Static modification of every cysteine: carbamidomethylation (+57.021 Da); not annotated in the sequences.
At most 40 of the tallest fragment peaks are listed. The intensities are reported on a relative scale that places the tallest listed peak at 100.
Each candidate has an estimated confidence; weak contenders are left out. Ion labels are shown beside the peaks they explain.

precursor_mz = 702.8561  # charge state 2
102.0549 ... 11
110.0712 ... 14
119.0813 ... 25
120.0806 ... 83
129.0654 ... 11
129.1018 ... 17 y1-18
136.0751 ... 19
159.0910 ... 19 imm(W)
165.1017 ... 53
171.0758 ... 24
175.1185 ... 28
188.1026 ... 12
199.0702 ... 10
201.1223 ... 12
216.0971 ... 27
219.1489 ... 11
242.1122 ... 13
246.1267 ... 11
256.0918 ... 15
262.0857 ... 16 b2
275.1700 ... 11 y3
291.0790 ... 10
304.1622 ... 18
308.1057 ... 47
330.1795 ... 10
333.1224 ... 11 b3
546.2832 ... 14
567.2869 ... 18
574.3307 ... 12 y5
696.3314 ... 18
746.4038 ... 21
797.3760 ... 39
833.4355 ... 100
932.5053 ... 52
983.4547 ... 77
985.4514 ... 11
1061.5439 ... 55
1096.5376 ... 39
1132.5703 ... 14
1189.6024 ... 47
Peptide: TCAAAGWIWIAGK (90%)
Modifications: only the fixed ones; Theoretical neutral mass: 1403.7020 Da; Measured neutral mass: 1403.698 Da; Order not fixed by the main ion series: T1-C2, A4-I8, W9-I10, A11-K13
Looks chimeric with: FCIWTESAFSR (2+, m/z 702.33): y1 175.1185, b2 308.1057, y5 567.2869, y6 696.3314, y7 797.3760, y8 983.4547, y9 1096.5376

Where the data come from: Taxon: Mytilus edulis. Sample details: material: digestive gland mitochondria; extract: phosphoprotein enrichment; treatment: normoxic control. Digestion was done with trypsin. Mass spectrometer: Q Exactive.